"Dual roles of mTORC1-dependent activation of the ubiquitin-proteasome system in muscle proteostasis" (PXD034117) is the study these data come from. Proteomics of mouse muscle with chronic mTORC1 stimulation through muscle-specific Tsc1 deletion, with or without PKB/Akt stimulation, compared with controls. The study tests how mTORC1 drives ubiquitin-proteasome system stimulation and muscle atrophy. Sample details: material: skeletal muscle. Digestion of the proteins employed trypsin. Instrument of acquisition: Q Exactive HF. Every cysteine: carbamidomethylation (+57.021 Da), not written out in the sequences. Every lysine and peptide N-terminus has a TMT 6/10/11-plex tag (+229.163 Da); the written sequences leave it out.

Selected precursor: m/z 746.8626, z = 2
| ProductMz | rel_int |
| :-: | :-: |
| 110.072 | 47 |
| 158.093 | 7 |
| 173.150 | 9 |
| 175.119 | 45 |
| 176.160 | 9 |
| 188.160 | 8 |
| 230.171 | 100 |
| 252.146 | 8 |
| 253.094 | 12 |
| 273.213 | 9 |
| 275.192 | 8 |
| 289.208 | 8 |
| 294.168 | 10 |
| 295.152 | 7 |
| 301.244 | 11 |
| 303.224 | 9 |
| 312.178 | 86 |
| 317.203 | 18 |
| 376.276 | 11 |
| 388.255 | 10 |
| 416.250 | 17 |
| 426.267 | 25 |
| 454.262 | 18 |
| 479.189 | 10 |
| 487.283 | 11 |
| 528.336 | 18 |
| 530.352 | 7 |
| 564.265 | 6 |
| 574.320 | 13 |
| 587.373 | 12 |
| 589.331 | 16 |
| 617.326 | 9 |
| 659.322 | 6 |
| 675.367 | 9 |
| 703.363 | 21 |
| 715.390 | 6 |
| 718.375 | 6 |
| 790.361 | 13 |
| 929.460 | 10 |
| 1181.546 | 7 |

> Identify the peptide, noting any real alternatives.
1. WASEPEHDHR, 0.99

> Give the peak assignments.
110.072	imm. H
158.093	y(1)-NH3
175.119	y(1)
230.171	cleaved tag
253.094	int HD
294.168	y(2)-H2O
295.152	y(2)-NH3
312.178	y(2)
388.255	a(1)
416.250	b(1)
479.189	int PEHD
487.283	b(2)
564.265	y(4)
574.320	b(3)
675.367	a(4)
703.363	b(4)
790.361	y(6)
929.460	b(6)
1181.546	b(8)

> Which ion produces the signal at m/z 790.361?
For m/z 790.361, the assignment is y(6): the last 6 residues (PEHDHR), charge 1+.

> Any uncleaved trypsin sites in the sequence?
Zero missed sites.

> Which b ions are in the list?
b1, b2, b3, b4, b6 and b8.

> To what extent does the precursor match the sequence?
The error is +3.3 ppm, given a calculated m/z of 746.8602.